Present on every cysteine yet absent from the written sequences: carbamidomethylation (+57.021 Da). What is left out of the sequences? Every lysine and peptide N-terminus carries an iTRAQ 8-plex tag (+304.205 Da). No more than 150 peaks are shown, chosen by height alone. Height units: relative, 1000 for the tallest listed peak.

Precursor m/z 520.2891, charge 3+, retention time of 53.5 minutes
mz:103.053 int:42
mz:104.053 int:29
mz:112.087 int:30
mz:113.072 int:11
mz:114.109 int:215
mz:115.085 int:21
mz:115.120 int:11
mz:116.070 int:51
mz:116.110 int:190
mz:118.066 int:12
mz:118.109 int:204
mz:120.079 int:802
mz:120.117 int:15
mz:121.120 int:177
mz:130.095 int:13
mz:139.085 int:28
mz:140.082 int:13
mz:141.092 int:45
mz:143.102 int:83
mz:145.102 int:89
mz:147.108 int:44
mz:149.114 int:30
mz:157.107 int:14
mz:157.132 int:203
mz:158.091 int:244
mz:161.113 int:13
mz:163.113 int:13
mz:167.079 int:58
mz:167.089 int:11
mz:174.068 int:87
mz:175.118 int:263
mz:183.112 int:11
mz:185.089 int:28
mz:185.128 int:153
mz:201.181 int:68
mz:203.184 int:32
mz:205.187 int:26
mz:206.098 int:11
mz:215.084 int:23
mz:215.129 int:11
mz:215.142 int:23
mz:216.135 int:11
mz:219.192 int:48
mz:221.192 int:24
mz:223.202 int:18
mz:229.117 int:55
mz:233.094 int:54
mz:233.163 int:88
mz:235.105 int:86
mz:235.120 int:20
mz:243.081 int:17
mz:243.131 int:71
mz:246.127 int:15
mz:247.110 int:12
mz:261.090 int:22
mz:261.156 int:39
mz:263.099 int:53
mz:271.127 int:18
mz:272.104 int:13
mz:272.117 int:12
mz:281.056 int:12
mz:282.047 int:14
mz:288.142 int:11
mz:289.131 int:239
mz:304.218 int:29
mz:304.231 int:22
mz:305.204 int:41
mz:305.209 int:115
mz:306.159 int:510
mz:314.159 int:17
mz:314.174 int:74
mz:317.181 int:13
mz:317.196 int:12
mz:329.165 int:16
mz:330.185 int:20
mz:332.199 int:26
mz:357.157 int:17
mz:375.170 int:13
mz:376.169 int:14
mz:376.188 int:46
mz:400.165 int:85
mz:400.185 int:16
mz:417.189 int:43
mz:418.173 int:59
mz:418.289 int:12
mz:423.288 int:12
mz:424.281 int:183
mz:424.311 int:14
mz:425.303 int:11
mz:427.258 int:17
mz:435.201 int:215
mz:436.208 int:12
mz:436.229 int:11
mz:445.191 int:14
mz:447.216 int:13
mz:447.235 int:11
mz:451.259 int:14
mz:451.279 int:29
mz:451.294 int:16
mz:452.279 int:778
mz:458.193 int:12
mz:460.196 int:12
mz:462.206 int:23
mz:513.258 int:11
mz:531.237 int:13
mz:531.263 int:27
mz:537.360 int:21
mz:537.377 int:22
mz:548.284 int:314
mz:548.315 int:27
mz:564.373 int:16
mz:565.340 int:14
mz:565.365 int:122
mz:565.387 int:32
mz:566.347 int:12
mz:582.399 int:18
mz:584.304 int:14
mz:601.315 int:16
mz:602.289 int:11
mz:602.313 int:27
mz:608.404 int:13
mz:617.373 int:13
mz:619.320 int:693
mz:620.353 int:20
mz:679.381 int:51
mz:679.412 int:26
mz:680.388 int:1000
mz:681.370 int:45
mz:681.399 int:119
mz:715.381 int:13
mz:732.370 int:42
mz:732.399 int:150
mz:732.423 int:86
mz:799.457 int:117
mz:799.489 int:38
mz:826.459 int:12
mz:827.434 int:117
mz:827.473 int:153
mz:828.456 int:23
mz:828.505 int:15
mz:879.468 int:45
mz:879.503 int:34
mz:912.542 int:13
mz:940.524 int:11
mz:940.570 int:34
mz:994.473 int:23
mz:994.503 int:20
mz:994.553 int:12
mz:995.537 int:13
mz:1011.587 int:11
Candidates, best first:
* FIDFLAIEMR: 0.99
Chemical formula: C66[13C]7H115N16[15N]O18S
Precursor error: -4.9 ppm
Organism: Felis catus
Neutral mass: 1557.845 Da
Order taken from the database: none
Identified fragments: 680.388 b3, 452.279 b1, 619.320 y5, 306.159 y2, 548.284 y4, 175.118 y1, 158.091 y1-NH3, 289.131 y2-NH3, 114.109 reporter ion, 435.201 y3, 118.109 reporter ion, 157.132 int(LA-CO), 116.110 reporter ion, 424.281 a1, 121.120 reporter ion, 827.473 b4, 185.128 int(LA), 732.399 y6, 565.365 b2, 799.457 a4, 305.209 whole tag, 233.163 int(FL-CO), 235.105 int(DF-CO), 243.131 int(IE), 418.173 y3-NH3, 229.117 int(ID), 233.094 int(EM-CO), 263.099 int(DF), 376.188 int(IDF), 879.468 y7, 417.189 y3-H2O, 261.156 int(FL), 112.087 immonium R-NH3, 104.053 immonium M, 531.263 y4-NH3, 537.377 a2, 261.090 int(EM), 994.503 y8, 243.081 int(EM-H2O), 601.315 y5-H2O, 120.117 reporter ion, 157.107 y1-H2O, 715.381 y6-NH3, 912.542 a5, 436.208 y3 iso1, 940.524 b5, 1011.587 b6, 115.120 reporter ion, 602.289 y5-NH3

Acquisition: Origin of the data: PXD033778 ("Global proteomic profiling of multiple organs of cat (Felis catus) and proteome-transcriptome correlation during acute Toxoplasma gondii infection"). Material from Felis catus was analysed. Sample conditions: time: 7 days post-infection. Cleavage enzyme: trypsin. MS instrument: TripleTOF 5600.